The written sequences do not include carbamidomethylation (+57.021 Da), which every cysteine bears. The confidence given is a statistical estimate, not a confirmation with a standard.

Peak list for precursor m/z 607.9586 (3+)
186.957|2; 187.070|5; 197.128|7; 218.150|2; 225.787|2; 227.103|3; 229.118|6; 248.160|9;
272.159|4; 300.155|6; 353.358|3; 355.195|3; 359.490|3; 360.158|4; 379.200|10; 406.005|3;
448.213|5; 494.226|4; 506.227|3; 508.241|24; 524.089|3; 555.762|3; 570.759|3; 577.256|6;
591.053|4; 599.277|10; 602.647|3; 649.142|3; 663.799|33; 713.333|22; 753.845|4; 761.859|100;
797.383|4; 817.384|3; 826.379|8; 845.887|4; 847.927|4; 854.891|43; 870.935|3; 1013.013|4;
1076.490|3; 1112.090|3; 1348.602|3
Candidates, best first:
* LGEPVESVRYDEASDR (very strong)
Calculated mass: 1820.8541 Da; Error: -0.1 ppm; Intensity explained: 79%; Protein's organism: Chaetomium thermophilum; Observed mass: 1820.854 Da
Peak labels: 448.213 (y4) | 577.256 (y5 +E) | 506.227 (y8(2+) +RYD) | 555.762 (y9(2+) +V) | 599.277 (y10(2+) +S) | 663.799 (y11(2+) +E) | 713.333 (y12(2+) +V) | 761.859 (y13(2+) +P) | 508.241 (y13(3+)) | 826.379 (y14(2+) +E) | 854.891 (y15(2+) +G) | 300.155 (b3 +LGE) | 845.887 (y15-H2O(2+)) | 379.200 (b4-H2O) | 272.159 (a3) | 187.070 (internal-GE) | 197.128 (internal-PV) | 227.103 (internal-EP) | 229.118 (internal-VE)

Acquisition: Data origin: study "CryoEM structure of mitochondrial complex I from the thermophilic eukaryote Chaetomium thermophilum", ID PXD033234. Organism of origin: Thermochaetoides thermophila. The sample: material: purified mitochondrial complex I. enzyme=trypsin. Fragmentation was carried out by HCD, with Orbitrap Fusion Lumos as the instrument.